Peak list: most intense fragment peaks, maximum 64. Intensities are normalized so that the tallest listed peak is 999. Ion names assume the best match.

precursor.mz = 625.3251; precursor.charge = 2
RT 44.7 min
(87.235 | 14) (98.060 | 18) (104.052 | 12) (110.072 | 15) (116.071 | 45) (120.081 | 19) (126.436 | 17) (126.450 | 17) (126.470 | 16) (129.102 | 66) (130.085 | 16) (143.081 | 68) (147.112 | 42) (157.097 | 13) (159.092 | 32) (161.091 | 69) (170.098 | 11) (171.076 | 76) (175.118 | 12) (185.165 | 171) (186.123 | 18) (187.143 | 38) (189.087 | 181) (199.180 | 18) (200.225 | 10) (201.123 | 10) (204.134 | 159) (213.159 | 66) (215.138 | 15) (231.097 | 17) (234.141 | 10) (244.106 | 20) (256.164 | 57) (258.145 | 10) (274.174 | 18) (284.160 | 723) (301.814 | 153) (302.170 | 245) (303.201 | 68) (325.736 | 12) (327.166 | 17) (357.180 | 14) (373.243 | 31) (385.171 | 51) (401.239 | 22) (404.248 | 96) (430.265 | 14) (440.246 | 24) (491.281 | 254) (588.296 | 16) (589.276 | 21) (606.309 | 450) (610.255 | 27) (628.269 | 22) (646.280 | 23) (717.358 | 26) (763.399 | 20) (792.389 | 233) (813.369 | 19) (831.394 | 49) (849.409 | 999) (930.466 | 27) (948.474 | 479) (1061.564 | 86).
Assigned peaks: 129.10 = y1-H2O, 130.09 = y1-NH3, 147.11 = y1, 157.10 = internal-VG, 159.09 = imm(W), 161.09 = a2, 171.08 = b2-H2O, 185.17 = internal-IV-CO, 186.12 = y2-H2O, 187.14 = internal-TI-CO, 189.09 = b2, 201.12 = internal-TV, 204.13 = y2, 213.16 = internal-IV, 215.14 = internal-TI, 244.11 = internal-GW, 258.15 = internal-TVG, 274.17 = a3, 284.16 = b3-H2O, 302.17 = b3, 303.20 = y3, 373.24 = a4, 401.24 = b4, 404.25 = y4, 440.25 = b5-H2O, 491.28 = y5, 588.30 = y6-H2O, 589.28 = y6-NH3, 606.31 = y6, 792.39 = y7, 831.39 = y8-H2O, 849.41 = y8, 930.47 = y9-H2O, 948.47 = y9, 1061.56 = y10
Match: STIVGWN[+0.9840]STVGK (0.99)
Mods: deamidation on N7
Elemental formula: C55H88N14O19
Calculated monoisotopic mass: 1248.6350 Da
Precursor mass error: +0.5 ppm
Share of listed intensity explained: 86%
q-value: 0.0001
Taxon: Sordaria macrospora
Measured neutral mass: 1248.636 Da
Residues whose order the peaks leave open: S1-T2

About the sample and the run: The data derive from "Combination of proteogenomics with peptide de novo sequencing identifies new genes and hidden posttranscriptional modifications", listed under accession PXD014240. Taxonomy: Sordaria macrospora. The sample: strain: R19027 (wild type); genotype: wild type; genome: PRJNA391581; material: mycelium; time: 7 days; medium: BMM liquid medium; method: trypsin digestion, pH 8. Proteins were subjected to digestion with trypsin.